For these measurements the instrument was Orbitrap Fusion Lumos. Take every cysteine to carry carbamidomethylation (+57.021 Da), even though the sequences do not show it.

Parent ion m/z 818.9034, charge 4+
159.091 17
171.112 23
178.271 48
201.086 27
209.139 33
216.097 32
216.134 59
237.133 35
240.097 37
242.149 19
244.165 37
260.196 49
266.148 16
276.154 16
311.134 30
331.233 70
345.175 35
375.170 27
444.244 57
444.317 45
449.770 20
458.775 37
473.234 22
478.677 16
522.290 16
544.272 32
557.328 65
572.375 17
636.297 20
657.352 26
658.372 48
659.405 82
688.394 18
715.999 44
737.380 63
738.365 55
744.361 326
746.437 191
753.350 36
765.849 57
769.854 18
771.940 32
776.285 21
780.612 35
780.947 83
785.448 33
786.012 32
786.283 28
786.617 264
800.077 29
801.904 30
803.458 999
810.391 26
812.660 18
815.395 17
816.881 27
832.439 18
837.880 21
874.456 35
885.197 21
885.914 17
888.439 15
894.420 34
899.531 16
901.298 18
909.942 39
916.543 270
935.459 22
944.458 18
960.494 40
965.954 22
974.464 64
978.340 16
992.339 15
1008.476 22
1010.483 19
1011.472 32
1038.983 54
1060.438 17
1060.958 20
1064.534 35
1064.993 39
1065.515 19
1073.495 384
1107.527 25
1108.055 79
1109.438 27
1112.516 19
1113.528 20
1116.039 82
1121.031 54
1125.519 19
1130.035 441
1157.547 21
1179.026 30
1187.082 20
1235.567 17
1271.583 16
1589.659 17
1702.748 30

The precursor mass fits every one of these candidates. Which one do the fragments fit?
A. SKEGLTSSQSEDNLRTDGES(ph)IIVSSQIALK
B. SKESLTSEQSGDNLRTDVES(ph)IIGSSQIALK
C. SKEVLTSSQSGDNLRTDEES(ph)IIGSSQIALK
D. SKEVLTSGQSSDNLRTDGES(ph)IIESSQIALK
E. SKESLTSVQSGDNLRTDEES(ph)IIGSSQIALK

C
Matched b and y fragment ions: 9 for A, 16 for B, 23 for C, 13 for D and 20 for E.

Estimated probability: 0.98
Peak annotations:
y8	803.46
b21-98(2+)	1130.04
b20-98(2+)	1073.50
y9	916.54
y7	746.44
y6	659.41
y21-98(2+)	1108.06
y3	331.23
b5	557.33
b18(2+)	974.46
b2	216.13
b4	444.24
b19(2+)	1038.98
y2	260.20
b6	658.37
y4	444.32
b9	960.49
b17(2+)	909.94
y9(2+)	458.78
b3	345.18
y20-98(2+)	1064.53
y8-18	785.45
internal SQ	216.10
b21(2+)	1179.03
b15(2+)	801.90
internal IG	171.11
b18-17(2+)	965.95
y9-18(2+)	449.77
y20(2+)	1113.53
internal QI	242.15
b8	832.44
y5	572.38
b22(2+)	1235.57